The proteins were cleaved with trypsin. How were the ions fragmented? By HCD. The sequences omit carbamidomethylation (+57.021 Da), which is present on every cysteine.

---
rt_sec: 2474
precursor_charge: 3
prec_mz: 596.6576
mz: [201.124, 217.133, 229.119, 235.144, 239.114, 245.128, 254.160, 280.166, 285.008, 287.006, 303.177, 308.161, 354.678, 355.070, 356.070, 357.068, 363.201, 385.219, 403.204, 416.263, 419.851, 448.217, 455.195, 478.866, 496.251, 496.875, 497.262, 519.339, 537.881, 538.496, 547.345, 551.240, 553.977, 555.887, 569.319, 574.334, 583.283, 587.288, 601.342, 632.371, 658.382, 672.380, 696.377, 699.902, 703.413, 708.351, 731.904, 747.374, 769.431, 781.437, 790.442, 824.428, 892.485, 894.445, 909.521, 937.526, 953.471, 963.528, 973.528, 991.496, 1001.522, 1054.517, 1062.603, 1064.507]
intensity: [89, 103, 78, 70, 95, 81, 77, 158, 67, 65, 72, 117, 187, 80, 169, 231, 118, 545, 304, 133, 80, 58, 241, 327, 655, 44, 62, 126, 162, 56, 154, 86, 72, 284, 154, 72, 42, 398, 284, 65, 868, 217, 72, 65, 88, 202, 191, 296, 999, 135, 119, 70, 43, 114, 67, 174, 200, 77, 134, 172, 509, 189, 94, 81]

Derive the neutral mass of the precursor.
From (m/z − 1.00728) × 3 we get 1786.951 Da.

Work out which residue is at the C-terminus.
Arginine, symbol R.

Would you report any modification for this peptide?
Yes, namely oxidation on M4.

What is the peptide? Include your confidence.
EPVM(+15.99)PRPPVPANALGAR, secure, 99%

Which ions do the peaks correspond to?
254.160	internal PR
303.177	y3+
308.161	b3-H2O+
354.678	b6-H2O++
385.219	y8++
403.204	b7-H2O++
416.263	y4+
455.195	b4-H2O+
601.342	y6+
658.382	y13++
672.380	y7+
699.902	y14-CH4SO++
708.351	b6-H2O+
731.904	y14++
769.431	y8+
781.437	y15++
1001.522	b9-H2O+
1062.603	y11+

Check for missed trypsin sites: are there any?
No missed cleavages.